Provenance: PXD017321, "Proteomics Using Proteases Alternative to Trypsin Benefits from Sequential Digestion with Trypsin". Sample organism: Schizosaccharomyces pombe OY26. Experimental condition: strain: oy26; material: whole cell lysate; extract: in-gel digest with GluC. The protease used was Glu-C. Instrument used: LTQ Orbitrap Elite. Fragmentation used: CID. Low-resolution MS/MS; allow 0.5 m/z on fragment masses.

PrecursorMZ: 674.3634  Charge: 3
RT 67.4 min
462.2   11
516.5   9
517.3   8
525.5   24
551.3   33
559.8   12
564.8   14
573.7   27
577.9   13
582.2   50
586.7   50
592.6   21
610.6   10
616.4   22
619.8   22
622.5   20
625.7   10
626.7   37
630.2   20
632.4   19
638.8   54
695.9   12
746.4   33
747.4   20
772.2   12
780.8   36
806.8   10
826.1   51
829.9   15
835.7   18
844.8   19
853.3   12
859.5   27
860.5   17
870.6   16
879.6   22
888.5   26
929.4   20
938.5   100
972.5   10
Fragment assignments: y4 at 462.2, y6 at 632.4, y7 at 746.4, y8 at 859.5, y9 at 972.5, y11^2 at 586.7, b5 at 551.3, b6 at 622.5, b10^2 at 525.5, b11^2 at 582.2, b12^2 at 638.8, b15^2 at 780.8, b16^2 at 844.8, y7 isotope at 747.4, y8 isotope at 860.5
Proposed peptide: GLKHDANNAQLLNGLKSVE - 99%
Mass error: -0.9 ppm; Matched intensity: 44%; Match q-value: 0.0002; Protein match: Heat shock protein sti1 homolog (sti1, Q9USI5); Precursor neutral mass: 2020.068 Da